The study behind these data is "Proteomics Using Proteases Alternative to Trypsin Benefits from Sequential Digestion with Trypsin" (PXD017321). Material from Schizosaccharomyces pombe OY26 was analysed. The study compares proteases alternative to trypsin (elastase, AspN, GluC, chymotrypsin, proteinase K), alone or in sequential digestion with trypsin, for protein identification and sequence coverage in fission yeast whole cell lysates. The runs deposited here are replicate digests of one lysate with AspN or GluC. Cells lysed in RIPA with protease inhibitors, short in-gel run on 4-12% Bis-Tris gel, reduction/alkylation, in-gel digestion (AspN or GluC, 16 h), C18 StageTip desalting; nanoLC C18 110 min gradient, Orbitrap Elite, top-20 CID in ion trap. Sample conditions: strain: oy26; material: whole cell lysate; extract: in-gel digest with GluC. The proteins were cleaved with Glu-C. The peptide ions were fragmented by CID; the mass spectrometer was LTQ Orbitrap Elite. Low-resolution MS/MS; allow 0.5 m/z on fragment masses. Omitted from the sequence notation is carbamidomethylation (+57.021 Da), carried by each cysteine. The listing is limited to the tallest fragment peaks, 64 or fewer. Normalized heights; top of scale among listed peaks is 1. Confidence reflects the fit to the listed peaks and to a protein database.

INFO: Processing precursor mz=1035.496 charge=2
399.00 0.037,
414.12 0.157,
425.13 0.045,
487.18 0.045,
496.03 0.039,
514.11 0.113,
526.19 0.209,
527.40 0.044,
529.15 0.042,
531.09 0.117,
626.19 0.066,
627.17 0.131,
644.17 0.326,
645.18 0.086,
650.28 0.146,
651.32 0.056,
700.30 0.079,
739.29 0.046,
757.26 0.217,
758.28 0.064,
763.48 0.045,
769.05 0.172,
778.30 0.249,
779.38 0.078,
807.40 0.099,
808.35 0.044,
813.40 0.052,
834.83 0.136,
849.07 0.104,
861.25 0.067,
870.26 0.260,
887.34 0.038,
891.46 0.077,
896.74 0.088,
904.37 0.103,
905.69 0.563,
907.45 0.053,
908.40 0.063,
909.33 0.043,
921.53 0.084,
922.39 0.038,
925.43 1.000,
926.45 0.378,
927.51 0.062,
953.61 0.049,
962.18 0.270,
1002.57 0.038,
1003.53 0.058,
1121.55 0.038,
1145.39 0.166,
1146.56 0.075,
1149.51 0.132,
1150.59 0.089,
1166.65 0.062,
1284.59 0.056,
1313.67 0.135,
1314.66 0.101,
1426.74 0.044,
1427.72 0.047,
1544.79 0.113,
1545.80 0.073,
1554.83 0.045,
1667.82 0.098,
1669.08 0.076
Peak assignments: y5 = 700.30, y7 = 925.43, y9 = 1166.65, y10 = 1313.67, y11 = 1426.74, y15++ = 921.53, b4 = 414.12, b5 = 529.15, b6 = 644.17, b7 = 757.26, b8 = 904.37, b10 = 1145.39, b16++ = 962.18, y7-H2O = 907.45, y7-NH3 = 908.40, y9-NH3 = 1149.51, b6-H2O = 626.19, b6-NH3 = 627.17, b7-H2O = 739.29, b8-NH3 = 887.34, b6 M+1 = 645.18, b7 M+1 = 758.28, y7-NH3 M+1 = 909.33, y7 M+1 = 926.45, b10 M+1 = 1146.56, y9-NH3 M+1 = 1150.59, y10 M+1 = 1314.66, y11 M+1 = 1427.72
Ranking: {"[Acetyl]-ADNADDLFQIPKNFYKE": "99%"}
Modifications: acetylation on the N-terminus
Bonds covered: 9 of 16
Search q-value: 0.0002
Source protein: Probable protein transport protein Sec61 subunit gamma (sss1, Q09827)
Residues: 2-18
Neutral mass: 2068.977 Da
Order not shown by the fragments: A1-D2, N3-A4, Q9-I10, P11-K12, N13-K16